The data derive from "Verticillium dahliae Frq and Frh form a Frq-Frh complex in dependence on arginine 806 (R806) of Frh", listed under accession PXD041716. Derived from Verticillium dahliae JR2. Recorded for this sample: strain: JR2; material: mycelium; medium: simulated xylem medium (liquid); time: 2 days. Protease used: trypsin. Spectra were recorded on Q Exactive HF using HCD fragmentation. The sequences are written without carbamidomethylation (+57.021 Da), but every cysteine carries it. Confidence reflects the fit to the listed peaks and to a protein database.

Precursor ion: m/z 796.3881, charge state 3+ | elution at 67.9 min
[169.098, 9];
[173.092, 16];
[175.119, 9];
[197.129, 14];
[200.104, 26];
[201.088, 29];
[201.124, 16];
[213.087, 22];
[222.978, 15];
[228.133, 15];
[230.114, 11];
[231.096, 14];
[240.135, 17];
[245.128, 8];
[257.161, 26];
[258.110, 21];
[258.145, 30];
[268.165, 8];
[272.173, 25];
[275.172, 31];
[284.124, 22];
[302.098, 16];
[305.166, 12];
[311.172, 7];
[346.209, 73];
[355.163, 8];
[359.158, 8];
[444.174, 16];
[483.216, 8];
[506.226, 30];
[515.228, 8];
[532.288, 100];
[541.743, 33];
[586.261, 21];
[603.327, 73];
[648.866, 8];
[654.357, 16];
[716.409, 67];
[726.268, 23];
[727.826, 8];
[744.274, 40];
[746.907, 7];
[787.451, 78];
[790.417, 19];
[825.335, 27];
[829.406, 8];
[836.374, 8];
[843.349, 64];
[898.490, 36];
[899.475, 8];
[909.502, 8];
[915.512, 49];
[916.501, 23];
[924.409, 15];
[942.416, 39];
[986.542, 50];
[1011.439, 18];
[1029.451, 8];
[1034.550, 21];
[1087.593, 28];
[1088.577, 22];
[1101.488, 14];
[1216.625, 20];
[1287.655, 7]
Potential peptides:
* AADGEGDGAVVSAAETAQALAWAQK (very high)
Modifications: none
Monoisotopic mass: 2386.1401 Da
Cleavages seen: 16 of 24
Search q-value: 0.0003
Interpreted peaks: 532.29 y4, 787.45 y7, 346.21 y3, 603.33 y5, 716.41 y6, 843.35 b10, 986.54 y9, 915.51 y8, 744.27 b9, 942.42 b11, 275.17 y2, 258.15 y2-NH3, 201.09 AE internal, 1087.59 y10, 825.34 b10-H2O, 257.16 y2-H2O, 200.10 AQ internal, 726.27 b9-H2O, 213.09 ET-H2O internal, 258.11 b3, 1216.63 y11, 1011.44 b12-H2O, 302.10 DGE internal, 173.09 TA internal, 444.17 b5, 228.13 GAV internal, 924.41 b11-H2O, 231.10 ET internal, 230.11 a3, 1029.45 b12, 359.16 SAAE internal